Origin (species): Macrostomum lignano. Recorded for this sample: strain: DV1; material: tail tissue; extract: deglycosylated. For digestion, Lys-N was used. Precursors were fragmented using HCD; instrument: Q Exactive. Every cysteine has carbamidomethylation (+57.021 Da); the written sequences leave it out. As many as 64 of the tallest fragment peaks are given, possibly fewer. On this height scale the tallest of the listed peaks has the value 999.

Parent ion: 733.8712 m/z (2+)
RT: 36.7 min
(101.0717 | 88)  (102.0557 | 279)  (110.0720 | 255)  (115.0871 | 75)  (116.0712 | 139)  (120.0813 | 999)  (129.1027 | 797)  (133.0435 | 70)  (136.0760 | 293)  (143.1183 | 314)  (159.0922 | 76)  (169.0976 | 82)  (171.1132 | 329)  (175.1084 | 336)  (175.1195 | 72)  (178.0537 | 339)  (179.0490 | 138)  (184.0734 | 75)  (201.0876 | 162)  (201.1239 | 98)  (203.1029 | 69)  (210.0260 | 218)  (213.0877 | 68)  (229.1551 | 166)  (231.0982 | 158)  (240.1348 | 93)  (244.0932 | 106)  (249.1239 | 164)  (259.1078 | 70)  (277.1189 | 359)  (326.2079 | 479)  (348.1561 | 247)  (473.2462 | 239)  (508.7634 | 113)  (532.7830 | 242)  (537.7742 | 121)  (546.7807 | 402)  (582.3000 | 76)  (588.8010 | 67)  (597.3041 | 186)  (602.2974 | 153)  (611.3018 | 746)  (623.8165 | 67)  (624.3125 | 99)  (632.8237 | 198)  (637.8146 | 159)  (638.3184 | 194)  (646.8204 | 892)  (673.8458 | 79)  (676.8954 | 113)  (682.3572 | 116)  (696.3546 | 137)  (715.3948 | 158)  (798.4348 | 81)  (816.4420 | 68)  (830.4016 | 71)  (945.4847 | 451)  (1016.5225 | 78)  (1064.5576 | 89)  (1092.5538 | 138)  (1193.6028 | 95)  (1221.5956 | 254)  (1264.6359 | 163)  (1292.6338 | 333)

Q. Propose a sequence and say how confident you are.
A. KERMGLTEFEAVG, confident, 99%

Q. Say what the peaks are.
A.
  120.08 imm(F)
  646.82 b(11)++
  611.30 b(10)++
  945.48 b(8)
  546.78 b(9)++
  277.12 int(EF)
  175.11 y(2)
  1292.63 b(11)
  171.11 int(GL)
  143.12 int(GL-CO)
  102.06 imm(E)
  1221.60 b(10)
  348.16 int(FEA)
  473.25 b(8)++
  638.32 b(11)-H2O++ iso1
  249.12 int(EF-CO)
  1264.64 a(11)
  201.09 int(EA)
  637.81 b(11)-H2O++
  231.10 int(TE)
  715.39 b(6)
  1092.55 b(9)
  696.35 b(12)++
  537.77 b(9)-H2O++
  1193.60 a(10)
  240.13 b(2)-H2O
  1064.56 a(9)
  798.43 b(7)-H2O
  259.11 int(EF-H2O)
  203.10 int(TE-CO)
  213.09 int(TE-H2O)
  816.44 b(7)

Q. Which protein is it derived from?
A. Reverse transcriptase domain-containing protein (A0A1I8I7C3), residues 957 to 969; it is shared, with other genes numbering 6.

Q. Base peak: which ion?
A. At m/z 120.0813: imm(F), corresponding to the immonium ion of phenylalanine.

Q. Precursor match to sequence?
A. We calculate m/z 733.8690, so the error is +3.0 ppm.

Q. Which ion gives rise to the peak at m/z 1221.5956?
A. m/z 1221.5956 is labelled b(10), which refers to the first 10 residues (KERMGLTEFE), charge 1+.